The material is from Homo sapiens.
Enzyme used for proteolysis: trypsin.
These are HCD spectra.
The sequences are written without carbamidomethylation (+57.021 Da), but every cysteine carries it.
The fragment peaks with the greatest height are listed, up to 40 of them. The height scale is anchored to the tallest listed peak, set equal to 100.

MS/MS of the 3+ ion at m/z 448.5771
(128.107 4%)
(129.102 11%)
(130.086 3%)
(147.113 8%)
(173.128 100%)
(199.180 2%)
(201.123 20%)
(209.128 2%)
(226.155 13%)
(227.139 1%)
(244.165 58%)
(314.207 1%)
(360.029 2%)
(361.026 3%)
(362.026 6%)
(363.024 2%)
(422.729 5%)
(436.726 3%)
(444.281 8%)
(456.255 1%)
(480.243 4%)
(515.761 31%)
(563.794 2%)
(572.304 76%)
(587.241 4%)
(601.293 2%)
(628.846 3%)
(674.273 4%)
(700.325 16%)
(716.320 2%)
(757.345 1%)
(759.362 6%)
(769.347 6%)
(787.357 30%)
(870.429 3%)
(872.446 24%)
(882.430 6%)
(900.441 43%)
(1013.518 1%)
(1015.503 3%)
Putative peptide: SLLADREDSLPK (very strong, 99%)
Modifications: none
Theoretical neutral mass: 1342.7092 Da
Explained intensity: 81%
Cleavages seen: 8 of 11
Protein match: CHD1 helical C-terminal domain containing protein 1 (CHCT1, Q86WR6)
Protein's organism: Homo sapiens
Precursor neutral mass: 1342.709 Da
Fragment assignments: 129.102 = y1-H2O+, 130.086 = y1-NH3+, 147.113 = y1+, 173.128 = a2+, 201.123 = b2+, 226.155 = y2-H2O+, 227.139 = y2-NH3+, 244.165 = y2+, 314.207 = b3+, 422.729 = y7++, 444.281 = y4+, 456.255 = internal LADR, 480.243 = y8++, 515.761 = y9++, 563.794 = y10-NH3++, 572.304 = y10++, 628.846 = y11++, 872.446 = a8+, 882.430 = b8-H2O+, 900.441 = b8+